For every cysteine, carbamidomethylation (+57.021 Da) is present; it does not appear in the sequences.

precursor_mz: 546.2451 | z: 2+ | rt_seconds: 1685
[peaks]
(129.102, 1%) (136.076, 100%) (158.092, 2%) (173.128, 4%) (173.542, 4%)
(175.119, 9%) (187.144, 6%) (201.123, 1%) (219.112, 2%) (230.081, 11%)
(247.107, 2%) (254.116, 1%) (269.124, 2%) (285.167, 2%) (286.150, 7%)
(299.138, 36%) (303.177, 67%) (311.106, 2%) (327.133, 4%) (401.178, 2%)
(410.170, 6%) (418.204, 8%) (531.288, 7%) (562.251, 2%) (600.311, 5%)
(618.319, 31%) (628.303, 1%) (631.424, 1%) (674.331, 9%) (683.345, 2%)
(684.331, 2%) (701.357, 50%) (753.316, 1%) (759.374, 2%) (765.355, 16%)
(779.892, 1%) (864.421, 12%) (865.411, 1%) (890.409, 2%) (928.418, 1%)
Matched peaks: imm(Y) (136.08), y2 (303.18), y6-CH4SO (701.36), a2 (299.14), y5 (618.32), y6 (765.36), y7-CH4SO (864.42), y1 (175.12), y3 (418.20), y2-NH3 (286.15), y4 (531.29), b3-CH4SO (410.17), y5-H2O (600.31), int. SL-CO (173.13), b2 (327.13), y2-H2O (285.17), y1-NH3 (158.09), int. YM(+15.99) (311.11), y3-NH3 (401.18), y7 (928.42), int. SL (201.12)
ID: YYM(+15.99)SLDQR (prob. 99%)
Chemical formula: C47H70N12O16S
Theoretical neutral mass: 1090.4753 Da
Error: +0.3 ppm
Intensity explained: 88%
Backbone bonds with an ion: 7 of 7
Stretches of unproven order: none

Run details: The sample was digested using trypsin. Instrument | Orbitrap Fusion.